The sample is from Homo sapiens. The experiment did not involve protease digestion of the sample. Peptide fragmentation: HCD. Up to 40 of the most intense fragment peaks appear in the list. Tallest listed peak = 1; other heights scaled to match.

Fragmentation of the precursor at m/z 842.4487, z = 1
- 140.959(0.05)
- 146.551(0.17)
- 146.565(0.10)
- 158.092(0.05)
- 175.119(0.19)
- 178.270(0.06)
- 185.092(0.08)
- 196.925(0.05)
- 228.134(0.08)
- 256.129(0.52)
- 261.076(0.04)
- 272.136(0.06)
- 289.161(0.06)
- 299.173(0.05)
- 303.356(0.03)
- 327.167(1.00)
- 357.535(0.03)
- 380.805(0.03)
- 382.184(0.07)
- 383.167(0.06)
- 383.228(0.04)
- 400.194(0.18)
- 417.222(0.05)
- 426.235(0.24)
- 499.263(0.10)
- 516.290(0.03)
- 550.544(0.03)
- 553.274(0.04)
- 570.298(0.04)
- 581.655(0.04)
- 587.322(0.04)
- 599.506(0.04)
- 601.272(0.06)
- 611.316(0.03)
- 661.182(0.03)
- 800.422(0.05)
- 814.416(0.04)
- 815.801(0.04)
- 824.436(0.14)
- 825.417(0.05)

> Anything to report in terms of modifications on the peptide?
Yes, the peptide carries acetylation on the N-terminus.

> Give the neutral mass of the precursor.
Subtract 1.00728 from the m/z and multiply the result by 1: 841.441 Da.

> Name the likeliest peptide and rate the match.
[Acetyl]-AAAAVQGGR
Estimated probability: 99%
Runners-up: nothing close

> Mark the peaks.
327.167 -> b4+; 256.129 -> b3+; 426.235 -> b5+; 175.119 -> y1+; 400.194 -> y4-NH3+; 824.436 -> p-H2O+; 499.263 -> y5-NH3+; 185.092 -> b2+; 228.134 -> a3+; 289.161 -> y3+; 825.417 -> p-NH3+; 417.222 -> y4+; 299.173 -> a4+; 587.322 -> y6+; 570.298 -> y6-NH3+; 611.316 -> b7+; 516.290 -> y5+

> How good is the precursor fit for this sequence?
Against the calculated m/z of 842.4479, the error is +1.0 ppm.

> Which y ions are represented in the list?
y1, y3, y4, y5 and y6.

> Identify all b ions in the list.
b2, b3, b4, b5 and b7.